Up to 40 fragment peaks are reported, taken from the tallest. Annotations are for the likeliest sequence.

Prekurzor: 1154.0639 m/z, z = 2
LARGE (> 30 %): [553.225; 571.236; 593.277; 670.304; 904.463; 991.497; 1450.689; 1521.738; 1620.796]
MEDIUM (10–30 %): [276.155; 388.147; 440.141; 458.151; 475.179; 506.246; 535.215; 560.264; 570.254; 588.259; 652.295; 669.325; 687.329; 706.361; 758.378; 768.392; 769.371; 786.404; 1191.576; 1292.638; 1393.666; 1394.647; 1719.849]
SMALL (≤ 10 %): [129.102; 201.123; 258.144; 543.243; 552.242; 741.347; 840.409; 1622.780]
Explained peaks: y2 at 276.155 | y4 at 506.246 | y5 at 593.277 | y6 at 706.361 | y8 at 904.463 | y9 at 991.497 | y11 at 1191.576 | y12 at 1292.638 | y13 at 1393.666 | y14 at 1450.689 | y15 at 1521.738 | y16 at 1620.796 | y17 at 1719.849 | b4 at 388.147 | b5 at 475.179 | b6 at 588.259 | b7 at 687.329 | b8 at 786.404 | y1-H2O at 129.102 | y2-H2O at 258.144 | b5-NH3 at 458.151 | b6-H2O at 570.254 | b6-NH3 at 571.236 | b7-H2O at 669.325 | b7-NH3 at 670.304 | b8-H2O at 768.392 | b8-NH3 at 769.371 | b9-NH3 at 840.409 | a6 at 560.264 | internal-SL at 201.123
Possible sequences:
1. NGTDSLVVAGTTGE(me)SPTLSTEEK: 0.90
PTMs: methylation on E14
Chemical formula: C95H159N25O41
Precursor mass error: +0.3 ppm
Protein: 4-hydroxy-tetrahydrodipicolinate synthase (dapA, Q04796)
Taxon: Bacillus subtilis
Neutral mass: 2306.113 Da
Residues the ladder does not order: N1-D4, G13-E14, P16-T17, T20-E21, E22-K23

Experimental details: This one is from Bacillus subtilis subsp. subtilis str. 168. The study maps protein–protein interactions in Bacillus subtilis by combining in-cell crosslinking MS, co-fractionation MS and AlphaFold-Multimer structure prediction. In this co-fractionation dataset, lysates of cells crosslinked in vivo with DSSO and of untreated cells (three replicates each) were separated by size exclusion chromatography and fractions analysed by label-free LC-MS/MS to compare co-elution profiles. Conditions of this sample: strain: 168. The proteins were cleaved with trypsin. Instrument = Q Exactive.